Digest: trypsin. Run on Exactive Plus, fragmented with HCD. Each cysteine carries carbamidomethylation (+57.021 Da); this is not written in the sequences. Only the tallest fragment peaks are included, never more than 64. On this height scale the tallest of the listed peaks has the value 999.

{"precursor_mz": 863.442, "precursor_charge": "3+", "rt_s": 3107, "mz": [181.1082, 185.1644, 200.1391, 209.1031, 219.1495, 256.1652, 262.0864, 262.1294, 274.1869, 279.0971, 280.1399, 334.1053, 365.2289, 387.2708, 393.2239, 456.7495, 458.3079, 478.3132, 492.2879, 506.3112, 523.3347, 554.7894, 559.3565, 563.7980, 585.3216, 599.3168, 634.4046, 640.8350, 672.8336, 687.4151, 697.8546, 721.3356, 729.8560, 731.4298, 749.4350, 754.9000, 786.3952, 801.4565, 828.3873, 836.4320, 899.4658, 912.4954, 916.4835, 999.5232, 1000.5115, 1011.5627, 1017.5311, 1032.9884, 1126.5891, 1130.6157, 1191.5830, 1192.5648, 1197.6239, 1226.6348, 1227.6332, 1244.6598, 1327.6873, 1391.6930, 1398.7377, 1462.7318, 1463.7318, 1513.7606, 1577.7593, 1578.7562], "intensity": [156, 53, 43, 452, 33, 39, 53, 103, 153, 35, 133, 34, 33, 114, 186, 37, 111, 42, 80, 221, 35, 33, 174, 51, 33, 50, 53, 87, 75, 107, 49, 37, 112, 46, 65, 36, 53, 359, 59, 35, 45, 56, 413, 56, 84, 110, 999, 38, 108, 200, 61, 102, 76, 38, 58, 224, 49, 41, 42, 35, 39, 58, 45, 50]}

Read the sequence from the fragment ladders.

The precursor sits at m/z 863.442 with charge 3+, so the neutral mass is 2587.304 Da.

y series, read from the C-terminus, starting from water plus a proton (19.018):
y2 274.1869: +255.1691 = a gap consistent with R + V
y3 387.2708: +113.0839 = L/I
y4 458.3079: +71.0371 = A
y5 559.3565: +101.0486 = T
y6 687.4151: +128.0586 = Q
y7 801.4565: +114.0414 = N
y8 916.4835: +115.0270 = D
y9 1017.5311: +101.0476 = T
y10 1130.6157: +113.0846 = L/I
y11 1244.6598: +114.0441 = N
y12 1391.6930: +147.0332 = M(+15.99)
y13 1462.7318: +71.0388 = A
y14 1577.7593: +115.0275 = D
From the final y ion to the whole peptide (MH+): 1010.55 = a gap (residues unknown)

b ions read from the N-terminal end; the starting point is a proton (1.007):
b2 209.1031: +208.0958 = a gap consistent with A + H
b3 280.1399: +71.0368 = A
b4 393.2239: +113.0840 = L/I
b5 506.3112: +113.0873 = L/I
b6 634.4046: +128.0934 = K
b7 749.4350: +115.0304 = D
b8 912.4954: +163.0604 = Y
b9 1011.5627: +99.0673 = V
b10 1126.5891: +115.0264 = D
b11 1197.6239: +71.0348 = A

These steps get as far as [208.0958]ALLKDYVDAM(+15.99)NLTDNQTAL[255.1691], leaving the gaps open. L = Leu or Ile.

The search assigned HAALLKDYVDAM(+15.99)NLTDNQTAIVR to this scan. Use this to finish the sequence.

HA accounts for the 208.0958 gap (calc. 208.096).
VR accounts for the 255.1691 gap (calc. 255.170).
The whole peptide comes to 2587.306 Da, against 2587.304 measured.

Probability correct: 99%
Peaks accounted for: 1017.5311 y9; 209.1031 b2; 916.4835 y8; 801.4565 y7; 1244.6598 y11; 506.3112 b5; 1130.6157 y10; 393.2239 b4; 559.3565 y5; 181.1082 a2; 274.1869 y2; 280.1399 b3; 387.2708 y3; 729.8560 b13^2+; 458.3079 y4; 1011.5627 b9; 1126.5891 b10; 687.4151 y6; 262.1294 b3-18; 1000.5115 y9-17; 1197.6239 b11; 672.8336 b12^2+; 749.4350 b7; 1227.6332 y11-17; 1513.7606 y14-64; 912.4954 b8; 999.5232 y9-18; 262.0864 int(M(+15.99)N); 634.4046 b6; 786.3952 b14^2+; 563.7980 b10^2+; 599.3168 b11^2+; 1578.7562 y14 isotope; 1327.6873 y12-64; 1577.7593 y14; 899.4658 y8-17; 1398.7377 y13-64; 478.3132 a5; 1391.6930 y12; 1463.7318 y13 isotope; 256.1652 int(AAL); 721.3356 b13-17^2+; 456.7495 b8^2+; 1462.7318 y13; 279.0971 int(DY); 334.1053 int(DAM(+15.99)); 554.7894 b10-18^2+; 365.2289 a4